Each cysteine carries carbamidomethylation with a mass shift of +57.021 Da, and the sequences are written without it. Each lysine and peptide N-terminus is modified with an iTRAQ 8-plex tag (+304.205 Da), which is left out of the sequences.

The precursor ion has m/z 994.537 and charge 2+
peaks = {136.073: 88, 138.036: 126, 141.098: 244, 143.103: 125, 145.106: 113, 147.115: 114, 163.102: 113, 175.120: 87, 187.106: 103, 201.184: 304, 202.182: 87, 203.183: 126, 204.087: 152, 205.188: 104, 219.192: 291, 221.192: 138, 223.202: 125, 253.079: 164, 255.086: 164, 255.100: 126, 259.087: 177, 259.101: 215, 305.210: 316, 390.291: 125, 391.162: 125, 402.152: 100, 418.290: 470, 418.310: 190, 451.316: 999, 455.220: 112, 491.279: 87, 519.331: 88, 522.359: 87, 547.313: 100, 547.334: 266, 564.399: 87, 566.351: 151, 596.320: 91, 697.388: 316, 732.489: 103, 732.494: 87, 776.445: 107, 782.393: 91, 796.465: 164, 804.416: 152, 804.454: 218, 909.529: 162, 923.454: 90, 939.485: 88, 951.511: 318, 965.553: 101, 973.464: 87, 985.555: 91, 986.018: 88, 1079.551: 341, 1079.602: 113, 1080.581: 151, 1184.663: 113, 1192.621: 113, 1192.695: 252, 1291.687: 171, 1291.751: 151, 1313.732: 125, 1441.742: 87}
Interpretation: LEQEFQLVMDK
Confidence: 0.99
Mods: only the fixed ones | Monoisotopic mass: 1987.0910 Da | Intensity explained: 46% | Cleavages seen: 10 of 10 | Protein match: Protein-lysine N-methyltransferase Ahy_B04g071885 (Ahy_B04g071885, A0A444ZLW1) | Position in protein: 252-262 | Organism: Arachis hypogaea
Labelled peaks: y1 451.316, y2 566.351, y3 697.388, y4 796.465, y5 909.529, y7 1184.663, y8 1313.732, y9 1441.742, b1 418.290, b2 547.334, b4 804.454, b5 951.511, b6 1079.551, b7 1192.621, b8 1291.751, a1 390.291, a2 519.331, a4 776.445, precursor-H2O(2+) 985.555, precursor-NH3(2+) 986.018, cleaved tag 305.210

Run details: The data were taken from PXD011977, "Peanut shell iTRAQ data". Taxon: Arachis hypogaea. Peptides were generated by digestion with trypsin. Which instrument? TripleTOF 5600.